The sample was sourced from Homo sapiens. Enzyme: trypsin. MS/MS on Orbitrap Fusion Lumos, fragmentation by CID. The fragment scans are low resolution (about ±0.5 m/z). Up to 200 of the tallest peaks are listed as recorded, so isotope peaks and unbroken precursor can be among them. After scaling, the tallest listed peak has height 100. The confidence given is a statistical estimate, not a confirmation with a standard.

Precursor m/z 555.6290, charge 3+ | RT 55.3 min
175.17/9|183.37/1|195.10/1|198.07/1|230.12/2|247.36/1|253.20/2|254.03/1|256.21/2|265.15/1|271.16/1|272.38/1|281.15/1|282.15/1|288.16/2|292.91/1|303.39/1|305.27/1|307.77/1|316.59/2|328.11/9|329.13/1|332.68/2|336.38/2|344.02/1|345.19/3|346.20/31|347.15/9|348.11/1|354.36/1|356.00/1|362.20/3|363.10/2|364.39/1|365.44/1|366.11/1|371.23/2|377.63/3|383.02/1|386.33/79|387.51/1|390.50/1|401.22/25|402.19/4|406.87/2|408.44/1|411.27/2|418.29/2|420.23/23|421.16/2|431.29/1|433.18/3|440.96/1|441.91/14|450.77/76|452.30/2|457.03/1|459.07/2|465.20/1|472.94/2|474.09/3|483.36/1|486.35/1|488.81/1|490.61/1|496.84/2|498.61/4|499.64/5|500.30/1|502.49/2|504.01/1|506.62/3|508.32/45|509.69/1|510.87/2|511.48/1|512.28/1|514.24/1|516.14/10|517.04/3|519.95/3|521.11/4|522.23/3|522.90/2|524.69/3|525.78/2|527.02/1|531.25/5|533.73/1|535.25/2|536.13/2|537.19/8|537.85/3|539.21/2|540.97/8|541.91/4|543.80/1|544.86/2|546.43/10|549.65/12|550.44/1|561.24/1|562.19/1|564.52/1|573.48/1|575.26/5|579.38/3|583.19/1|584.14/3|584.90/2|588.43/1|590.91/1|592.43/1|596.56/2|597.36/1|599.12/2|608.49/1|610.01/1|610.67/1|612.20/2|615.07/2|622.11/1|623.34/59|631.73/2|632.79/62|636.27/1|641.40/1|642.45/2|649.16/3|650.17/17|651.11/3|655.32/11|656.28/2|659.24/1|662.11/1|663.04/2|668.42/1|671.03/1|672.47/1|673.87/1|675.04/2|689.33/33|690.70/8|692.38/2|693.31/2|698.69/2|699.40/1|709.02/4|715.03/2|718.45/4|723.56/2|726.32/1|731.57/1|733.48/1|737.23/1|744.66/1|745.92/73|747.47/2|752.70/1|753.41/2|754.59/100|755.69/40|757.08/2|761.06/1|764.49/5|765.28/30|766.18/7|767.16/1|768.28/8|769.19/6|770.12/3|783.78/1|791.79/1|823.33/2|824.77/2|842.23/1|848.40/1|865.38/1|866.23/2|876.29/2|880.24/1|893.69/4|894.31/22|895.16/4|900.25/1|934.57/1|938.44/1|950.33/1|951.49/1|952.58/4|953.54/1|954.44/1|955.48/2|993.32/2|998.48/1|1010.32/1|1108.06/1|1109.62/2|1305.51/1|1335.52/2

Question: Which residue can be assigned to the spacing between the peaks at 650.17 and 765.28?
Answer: Peak-to-peak difference 115.11; matches aspartate (D), residue mass 115.03.

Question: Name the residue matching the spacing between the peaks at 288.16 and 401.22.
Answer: The gap amounts to 113.06; the matching residue is leucine or isoleucine (L/I) at residue mass 113.08.

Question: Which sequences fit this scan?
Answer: {"(tmtpro)-DTEDEVRDIIR": "firm"}

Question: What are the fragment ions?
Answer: y1 = 175.17, y2 = 288.16, y3 = 401.22, y4 = 516.14, y6^2 = 386.33, y7^2 = 450.77, y8^2 = 508.32, y10^2 = 623.34, b1 = 420.23, b2 = 521.11, b3 = 650.17, b4 = 765.28, b5 = 894.31, b7^2 = 575.26, b8^2 = 632.79, b9^2 = 689.33, b10^2 = 745.92, y5-17 = 655.32, y7-18^2 = 441.91, y5-17^2 or y5-18^2 = 328.11, parent-18^3 = 549.65, y3+i = 402.19, b1+i = 421.16, y4+i = 517.04, b3+i = 651.11, y5-17+i = 656.28, b4+i = 766.18, b5+i = 895.16

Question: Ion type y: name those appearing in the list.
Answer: y1, y2, y3, y4, y6, y7, y8 and y10.

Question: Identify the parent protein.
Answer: Ryanodine receptor 2 (RYR2, Q92736), residues 3500 to 3510.